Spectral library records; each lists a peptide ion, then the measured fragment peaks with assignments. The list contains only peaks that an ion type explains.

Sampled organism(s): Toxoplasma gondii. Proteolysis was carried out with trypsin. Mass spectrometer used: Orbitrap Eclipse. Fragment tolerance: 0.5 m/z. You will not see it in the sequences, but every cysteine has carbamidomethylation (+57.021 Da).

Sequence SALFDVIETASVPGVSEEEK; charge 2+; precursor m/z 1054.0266
272.21	12	b3
387.27	5	y3-H2O
405.23	5	y3
516.33	12	b5-H2O or y4-H2O
534.32	9	y4 or b5
605.41	25	a6
615.37	10	b6-H2O
621.35	16	y5
622.40	4	y5 M+1
633.39	14	b6
728.41	10	b7-H2O
729.31	5	b7-H2O M+1
746.38	7	b7
777.46	8	y7
856.41	8	y8-H2O
874.54	100	y8
973.55	11	y9
974.59	5	y9 M+1
1060.61	20	y10
1061.66	9	y10 M+1
1131.68	11	y11
1132.64	9	y11 M+1
1232.71	10	y12
1361.78	19	y13
1362.76	11	y13 M+1
1474.80	9	y14
1475.86	10	y14 M+1
Conf.: firm, 99%

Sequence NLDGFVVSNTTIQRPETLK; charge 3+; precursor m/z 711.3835
120.07	53	F immonium
129.07	75	y1-H2O
147.14	34	y1
200.07	66	a2
228.00	34	b2
343.16	40	b3
543.37	38	y9++
694.58	83	y12++
744.33	83	y13++
793.71	74	y14++
871.53	100	y7
895.62	35	y16++
953.48	79	y17++
984.58	34	y8
1387.86	34	y12
Conf.: firm, 99%

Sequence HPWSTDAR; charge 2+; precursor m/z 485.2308
158.12	5	y1-NH3
175.15	11	y1
229.20	5	y2-NH3
235.18	45	b2
246.18	100	y2
344.23	2	y3-NH3
361.22	2	y3
403.26	17	b3-H2O
404.31	4	b3-H2O M+1
416.93	28	y7++
421.35	3	b3
462.25	4	y4
476.46	88	p-H2O++
490.22	3	b4-H2O
549.34	43	y5
550.36	10	y5 M+1
706.38	38	b6-H2O
707.39	15	b6-H2O M+1
718.47	3	y6-NH3
724.41	4	b6
725.36	2	b6 M+1
735.47	49	y6
736.47	19	y6 M+1
777.45	2	b7-H2O
814.51	3	y7-H2O
832.54	49	y7
833.51	26	y7 M+1
Conf.: firm, 99%